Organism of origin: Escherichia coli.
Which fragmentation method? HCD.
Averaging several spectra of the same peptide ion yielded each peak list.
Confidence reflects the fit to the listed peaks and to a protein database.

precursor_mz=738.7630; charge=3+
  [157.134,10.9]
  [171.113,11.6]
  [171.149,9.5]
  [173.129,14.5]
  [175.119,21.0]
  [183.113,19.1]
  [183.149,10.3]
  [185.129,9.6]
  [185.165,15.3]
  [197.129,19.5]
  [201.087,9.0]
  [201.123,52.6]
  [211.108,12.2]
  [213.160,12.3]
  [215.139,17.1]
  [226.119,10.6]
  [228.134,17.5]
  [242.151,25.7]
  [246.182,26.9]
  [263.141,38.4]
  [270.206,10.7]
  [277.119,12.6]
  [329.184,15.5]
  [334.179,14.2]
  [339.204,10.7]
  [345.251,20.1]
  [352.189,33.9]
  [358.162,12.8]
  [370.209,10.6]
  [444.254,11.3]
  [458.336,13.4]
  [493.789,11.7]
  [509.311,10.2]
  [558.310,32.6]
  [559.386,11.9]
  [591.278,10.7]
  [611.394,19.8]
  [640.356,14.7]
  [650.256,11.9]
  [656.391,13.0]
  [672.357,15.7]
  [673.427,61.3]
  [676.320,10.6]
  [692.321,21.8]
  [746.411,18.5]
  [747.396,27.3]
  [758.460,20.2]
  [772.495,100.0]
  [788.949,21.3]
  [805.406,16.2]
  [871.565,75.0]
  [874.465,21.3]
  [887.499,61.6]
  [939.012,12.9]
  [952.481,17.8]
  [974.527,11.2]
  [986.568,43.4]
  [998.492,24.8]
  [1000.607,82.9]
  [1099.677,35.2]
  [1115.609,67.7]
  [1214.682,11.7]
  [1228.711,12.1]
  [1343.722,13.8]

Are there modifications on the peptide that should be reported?
The answer is no.

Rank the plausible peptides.
AAVQKLFEVEVEVVNTLVVK, 99%

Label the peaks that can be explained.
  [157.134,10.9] [unassigned]
  [171.113,11.6] [int. AV]
  [171.149,9.5] [unassigned]
  [173.129,14.5] [y3^2]
  [175.119,21.0] [unassigned]
  [183.113,19.1] [unassigned]
  [183.149,10.3] [unassigned]
  [185.129,9.6] [unassigned]
  [185.165,15.3] [int. LV-CO]
  [197.129,19.5] [int. TL-H2O]
  [201.087,9.0] [unassigned]
  [201.123,52.6] [unassigned]
  [211.108,12.2] [unassigned]
  [213.160,12.3] [int. LV]
  [215.139,17.1] [int. TL]
  [226.119,10.6] [unassigned]
  [228.134,17.5] [int. VQ]
  [242.151,25.7] [b3]
  [246.182,26.9] [y2]
  [263.141,38.4] [unassigned]
  [270.206,10.7] [unassigned]
  [277.119,12.6] [int. FE]
  [329.184,15.5] [int. NTL]
  [334.179,14.2] [unassigned]
  [339.204,10.7] [unassigned]
  [345.251,20.1] [y3]
  [352.189,33.9] [unassigned]
  [358.162,12.8] [int. EVE]
  [370.209,10.6] [b4]
  [444.254,11.3] [b8^2]
  [458.336,13.4] [y4]
  [493.789,11.7] [b9^2]
  [509.311,10.2] [unassigned]
  [558.310,32.6] [b10^2]
  [559.386,11.9] [y5]
  [591.278,10.7] [unassigned]
  [611.394,19.8] [b6]
  [640.356,14.7] [unassigned]
  [650.256,11.9] [unassigned]
  [656.391,13.0] [unassigned]
  [672.357,15.7] [unassigned]
  [673.427,61.3] [y6]
  [676.320,10.6] [unassigned]
  [692.321,21.8] [unassigned]
  [746.411,18.5] [unassigned]
  [747.396,27.3] [unassigned]
  [758.460,20.2] [b7]
  [772.495,100.0] [y7]
  [788.949,21.3] [unassigned]
  [805.406,16.2] [unassigned]
  [871.565,75.0] [y8]
  [874.465,21.3] [unassigned]
  [887.499,61.6] [b8]
  [939.012,12.9] [unassigned]
  [952.481,17.8] [unassigned]
  [974.527,11.2] [unassigned]
  [986.568,43.4] [b9]
  [998.492,24.8] [unassigned]
  [1000.607,82.9] [y9]
  [1099.677,35.2] [y10]
  [1115.609,67.7] [b10]
  [1214.682,11.7] [b11]
  [1228.711,12.1] [y11]
  [1343.722,13.8] [b12]

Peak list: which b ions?
b3, b4, b6, b7, b8, b9, b10, b11 and b12.

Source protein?
Large ribosomal subunit protein uL23 (rplW, P0ADZ0), residues 45 to 64.

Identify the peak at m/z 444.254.
The signal at m/z 444.254 is annotated b8^2: the first 8 residues (AAVQKLFE), charge 2+.

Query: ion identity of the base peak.
Identity of m/z 772.495: y7 - the last 7 residues (VNTLVVK), charge 1+.